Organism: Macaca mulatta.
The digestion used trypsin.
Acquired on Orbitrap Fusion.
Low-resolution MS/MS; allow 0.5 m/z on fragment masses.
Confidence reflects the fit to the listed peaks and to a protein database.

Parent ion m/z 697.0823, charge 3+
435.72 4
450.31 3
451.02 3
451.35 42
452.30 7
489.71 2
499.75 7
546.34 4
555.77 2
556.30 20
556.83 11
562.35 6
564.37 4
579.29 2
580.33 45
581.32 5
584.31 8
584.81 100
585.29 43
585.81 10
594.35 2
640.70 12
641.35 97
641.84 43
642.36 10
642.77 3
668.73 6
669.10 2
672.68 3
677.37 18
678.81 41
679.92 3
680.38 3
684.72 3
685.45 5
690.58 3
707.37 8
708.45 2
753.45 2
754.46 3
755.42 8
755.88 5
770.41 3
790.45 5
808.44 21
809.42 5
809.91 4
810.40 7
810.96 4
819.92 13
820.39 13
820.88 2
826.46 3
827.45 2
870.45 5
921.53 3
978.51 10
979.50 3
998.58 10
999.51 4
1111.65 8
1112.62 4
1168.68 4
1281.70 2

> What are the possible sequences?
[+304.2071]-AAFLYQIGLLDEK[+304.2071] (confident)

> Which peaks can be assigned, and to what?
451.35 [y1]; 580.33 [y2]; 808.44 [y4]; 921.53 [y5]; 978.51 [y6]; 489.71 [y6^2]; 546.34 [y7^2]; 594.35 [b3]; 707.37 [b4]; 870.45 [b5]; 998.58 [b6]; 499.75 [b6^2]; 1111.65 [b7]; 556.30 [b7^2]; 1168.68 [b8]; 584.81 [b8^2]; 1281.70 [b9]; 641.35 [b9^2]; 755.42 [b11^2]; 819.92 [b12^2]; 562.35 [y2-H2O]; 677.37 [y3-H2O]; 790.45 [y4-H2O]; 452.30 [y1 iso1]; 581.32 [y2 iso1]; 708.45 [b4 iso1]; 809.42 [y4 iso1]; 979.50 [y6 iso1]; 999.51 [b6 iso1]; 1112.62 [b7 iso1]

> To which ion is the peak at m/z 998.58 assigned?
Identity of m/z 998.58: b6 - the first 6 residues (AAFLYQ), charge 1+.

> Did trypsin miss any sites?
Missed sites: 0.